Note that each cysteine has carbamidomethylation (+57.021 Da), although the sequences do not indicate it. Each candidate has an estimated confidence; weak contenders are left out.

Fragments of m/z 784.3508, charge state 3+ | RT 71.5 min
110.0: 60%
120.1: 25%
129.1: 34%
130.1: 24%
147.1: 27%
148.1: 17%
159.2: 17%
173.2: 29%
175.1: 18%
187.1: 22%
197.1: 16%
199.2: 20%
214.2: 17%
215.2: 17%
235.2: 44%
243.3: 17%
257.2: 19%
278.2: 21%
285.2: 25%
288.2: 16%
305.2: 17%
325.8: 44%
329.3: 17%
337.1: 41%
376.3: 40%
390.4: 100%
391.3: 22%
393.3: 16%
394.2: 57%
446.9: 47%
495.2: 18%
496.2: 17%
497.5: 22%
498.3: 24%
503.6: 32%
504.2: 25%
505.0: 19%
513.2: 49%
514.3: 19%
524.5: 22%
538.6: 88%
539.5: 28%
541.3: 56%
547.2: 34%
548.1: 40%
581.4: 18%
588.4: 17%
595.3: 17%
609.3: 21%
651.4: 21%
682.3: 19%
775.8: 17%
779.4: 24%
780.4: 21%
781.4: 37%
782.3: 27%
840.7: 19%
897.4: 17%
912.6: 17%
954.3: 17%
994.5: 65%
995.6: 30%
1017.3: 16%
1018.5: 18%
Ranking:
- HFIDHEINSIQNFM[Oxidation]SEDMK (secure)
Formula: C101H151N27O34S2; Error: -2.2 ppm; Matched intensity: 36%; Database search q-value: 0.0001; Observed mass: 2350.031 Da
Fragment matches:
390.4: b6^2
110.0: imm. H
513.2: b4
446.9: b7^2
325.8: b5^2
547.2: b9^2
129.1: y1-18
147.1: y1
120.1: imm. F
285.2: b2
504.2: y4-18 or b8^2
779.4: b6
609.3: y5
278.2: y2
257.2: a2 or b4^2
514.3: b4 iso1
495.2: b4-18
305.2: y5^2
1017.3: y8
393.3: y3
197.1: y3^2

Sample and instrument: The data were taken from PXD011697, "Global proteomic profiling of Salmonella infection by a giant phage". Sample conditions: organism: Salmonella enterica serovar Typhimurium; material: cells; medium: M9CA medium with glucose. Digest: trypsin. The spectra were recorded on Orbitrap Fusion Lumos. Fragment m/z values are accurate only to about 0.5.